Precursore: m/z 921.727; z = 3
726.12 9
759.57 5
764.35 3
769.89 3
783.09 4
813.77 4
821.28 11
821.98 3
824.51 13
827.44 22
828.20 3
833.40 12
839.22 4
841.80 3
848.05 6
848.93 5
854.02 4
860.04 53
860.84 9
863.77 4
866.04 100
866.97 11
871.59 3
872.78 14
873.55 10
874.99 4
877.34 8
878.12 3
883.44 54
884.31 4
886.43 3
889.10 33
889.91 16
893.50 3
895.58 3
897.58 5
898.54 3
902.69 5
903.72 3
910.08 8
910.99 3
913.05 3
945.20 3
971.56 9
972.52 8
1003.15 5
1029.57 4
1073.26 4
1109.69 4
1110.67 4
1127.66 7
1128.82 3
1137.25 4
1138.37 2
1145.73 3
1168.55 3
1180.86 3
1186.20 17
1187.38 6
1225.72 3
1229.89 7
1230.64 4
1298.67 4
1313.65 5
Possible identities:
1. APHSPESPGHSDNPQSS[Phospho]PDSLEASPR	0.80
2. APHSPESPGHSDNPQSSPDSLEAS[Phospho]PR	0.05
3. APHSPESPGHSDNPQS[Phospho]SPDSLEASPR	0.05
Source protein: PGC-1 and ERR-induced regulator in muscle protein 1 (Perm1, Q149B8)
Protein positions: 153-178
Species: Mus musculus
Identified fragments for the leading candidate:
726.12 9 [y13 2+]
759.57 5 [y7]
764.35 3 [unassigned]
769.89 3 [unassigned]
783.09 4 [unassigned]
813.77 4 [unassigned]
821.28 11 [unassigned]
821.98 3 [unassigned]
824.51 13 [unassigned]
827.44 22 [unassigned]
828.20 3 [unassigned]
833.40 12 [y24-H3PO4 3+]
839.22 4 [unassigned]
841.80 3 [unassigned]
848.05 6 [b17-H3PO4 2+]
848.93 5 [unassigned]
854.02 4 [unassigned]
860.04 53 [unassigned]
860.84 9 [unassigned]
863.77 4 [unassigned]
866.04 100 [y24 3+]
866.97 11 [unassigned]
871.59 3 [unassigned]
872.78 14 [unassigned]
873.55 10 [unassigned]
874.99 4 [unassigned]
877.34 8 [unassigned]
878.12 3 [unassigned]
883.44 54 [y16 2+]
884.31 4 [unassigned]
886.43 3 [unassigned]
889.10 33 [parent-H3PO4 3+]
889.91 16 [unassigned]
893.50 3 [unassigned]
895.58 3 [unassigned]
897.58 5 [unassigned]
898.54 3 [unassigned]
902.69 5 [unassigned]
903.72 3 [unassigned]
910.08 8 [unassigned]
910.99 3 [unassigned]
913.05 3 [unassigned]
945.20 3 [unassigned]
971.56 9 [y9]
972.52 8 [unassigned]
1003.15 5 [unassigned]
1029.57 4 [unassigned]
1073.26 4 [unassigned]
1109.69 4 [unassigned]
1110.67 4 [unassigned]
1127.66 7 [y11-H3PO4]
1128.82 3 [y11-H3PO4 isotope]
1137.25 4 [unassigned]
1138.37 2 [unassigned]
1145.73 3 [unassigned]
1168.55 3 [unassigned]
1180.86 3 [unassigned]
1186.20 17 [y22 2+]
1187.38 6 [unassigned]
1225.72 3 [y11]
1229.89 7 [unassigned]
1230.64 4 [unassigned]
1298.67 4 [unassigned]
1313.65 5 [b13]

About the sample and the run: This sample is of Mus musculus origin. Conditions of this sample: material: heart; extract: phosphopeptide enrichment (Fe-IMAC); method: LTQ Orbitrap Velos, CID ion trap MS/MS. Proteins were digested with trypsin. Precursor fragmentation: CID. MS2 resolution: low (0.5 m/z tolerance).